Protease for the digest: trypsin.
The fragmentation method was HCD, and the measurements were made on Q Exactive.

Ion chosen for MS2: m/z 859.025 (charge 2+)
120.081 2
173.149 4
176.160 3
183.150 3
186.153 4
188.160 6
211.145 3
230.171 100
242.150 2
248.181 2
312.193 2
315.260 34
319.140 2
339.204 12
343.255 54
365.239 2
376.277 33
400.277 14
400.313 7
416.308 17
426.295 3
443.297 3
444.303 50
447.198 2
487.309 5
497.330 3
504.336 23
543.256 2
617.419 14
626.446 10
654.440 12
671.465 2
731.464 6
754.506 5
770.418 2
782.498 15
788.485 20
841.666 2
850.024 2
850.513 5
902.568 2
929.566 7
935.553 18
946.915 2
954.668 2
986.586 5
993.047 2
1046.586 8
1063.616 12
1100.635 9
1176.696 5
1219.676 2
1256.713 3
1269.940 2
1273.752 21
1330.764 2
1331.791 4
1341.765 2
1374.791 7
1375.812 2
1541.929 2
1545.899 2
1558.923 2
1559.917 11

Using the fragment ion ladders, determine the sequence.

At charge 2+, a precursor m/z of 859.025 gives a neutral mass of 1716.035 Da.

y ladder (C-terminus first), start = water + proton (19.018):
y1 376.277: +357.259 = K(+229.16)
y2 504.336: +128.059 = Q
y3 617.419: +113.083 = L/I
y4 731.464: +114.045 = N
y5 788.485: +57.021 = G
y6 935.553: +147.068 = F
y7 1063.616: +128.063 = Q
y8 1176.696: +113.080 = L/I
y9 1273.752: +97.056 = P
y10 1374.791: +101.039 = T
Delta mass, final y ion to intact peptide (MH+): 342.25 = L/I with the terminal +229.16

We read the b series from the N-terminus, starting from a proton (1.007):
b1 343.255: +342.248 = L/I with the terminal +229.16
b2 444.303: +101.048 = T
b4 654.440: +210.137 = a gap that fits L/I + P (order open)
b5 782.498: +128.058 = Q
b6 929.566: +147.068 = F
b7 986.586: +57.020 = G
b8 1100.635: +114.049 = N
b10 1341.765: +241.130 = a gap that fits L/I + Q (order open)
Remaining mass between the last b ion and MH+ - H2O: 357.27 = K(+229.16)

Spectrum assigned to [TMT6plex]-LTPLQFGNLQK[TMT6plex] (calc. 1716.034 Da). These steps cannot tell L from I.

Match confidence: 99%
Interpreted peaks: 120.081 F immonium; 183.150 int PL-CO; 211.145 int PL; 230.171 intact tag; 242.150 int LQ; 312.193 int TPL; 315.260 a1; 319.140 int FGN; 339.204 int PLQ; 343.255 b1; 376.277 y1; 416.308 a2; 426.295 b2-H2O; 444.303 b2; 447.198 int QFGN; 487.309 y2-NH3; 504.336 y2; 617.419 y3; 626.446 a4; 654.440 b4; 731.464 y4; 754.506 a5; 782.498 b5; 788.485 y5; 850.024 p-H2O++; 850.513 p-NH3++; 929.566 b6; 935.553 y6; 986.586 b7; 1046.586 y7-NH3; 1063.616 y7; 1100.635 b8; 1176.696 y8; 1256.713 y9-NH3; 1273.752 y9; 1341.765 b10; 1374.791 y10